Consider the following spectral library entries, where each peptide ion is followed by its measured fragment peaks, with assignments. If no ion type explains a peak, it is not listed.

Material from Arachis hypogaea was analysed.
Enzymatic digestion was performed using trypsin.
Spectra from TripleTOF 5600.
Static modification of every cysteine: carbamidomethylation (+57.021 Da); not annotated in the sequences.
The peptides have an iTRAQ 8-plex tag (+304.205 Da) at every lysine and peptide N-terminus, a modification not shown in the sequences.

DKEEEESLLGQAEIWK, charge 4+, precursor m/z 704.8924
159.092 314 (imm W)
330.163 142 (int ESL)
420.235 295 (b1+)
451.314 975 (y1+)
620.330 211 (b5++)
637.388 999 (y2+)
684.852 187 (b6++)
719.367 157 (b7-H2O++)
728.377 397 (b7++)
750.487 220 (y3+)
784.916 288 (b8++)
879.530 219 (y4+)
1034.035 211 (b13++)
1681.903 304 (b9+)
Confidence: 99%

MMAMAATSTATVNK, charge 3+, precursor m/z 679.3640
305.212 623 (tag ion)
436.250 397 (b1+)
451.325 810 (y1+)
565.355 940 (y2+)
567.292 516 (b2+)
638.331 796 (b3+)
664.435 322 (y3+)
765.465 406 (y4+)
769.373 216 (b4+)
840.410 999 (b5+)
911.458 331 (b6+)
Confidence: 99%